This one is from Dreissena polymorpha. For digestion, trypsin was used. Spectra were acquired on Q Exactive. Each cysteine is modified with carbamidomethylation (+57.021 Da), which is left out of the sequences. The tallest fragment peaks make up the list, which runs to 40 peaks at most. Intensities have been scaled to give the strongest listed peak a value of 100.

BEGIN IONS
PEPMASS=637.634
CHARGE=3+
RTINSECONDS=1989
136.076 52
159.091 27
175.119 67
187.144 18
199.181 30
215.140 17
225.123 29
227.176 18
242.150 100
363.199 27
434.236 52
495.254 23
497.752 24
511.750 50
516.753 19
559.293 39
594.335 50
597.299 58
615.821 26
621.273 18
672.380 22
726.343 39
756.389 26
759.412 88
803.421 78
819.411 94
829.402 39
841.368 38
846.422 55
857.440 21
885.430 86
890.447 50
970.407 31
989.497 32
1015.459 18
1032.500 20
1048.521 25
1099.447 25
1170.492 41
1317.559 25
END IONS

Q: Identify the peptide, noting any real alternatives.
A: KLNTHFAEEDEYASTR [99%]

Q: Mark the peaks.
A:
m/z 136.076: immonium Y
m/z 175.119: y1+
m/z 363.199: y3+
m/z 434.236: y4+
m/z 594.335: b5+
m/z 597.299: y5+
m/z 726.343: y6+
m/z 841.368: y7+
m/z 970.407: y8+
m/z 1099.447: y9+
m/z 1170.492: y10+
m/z 1317.559: y11+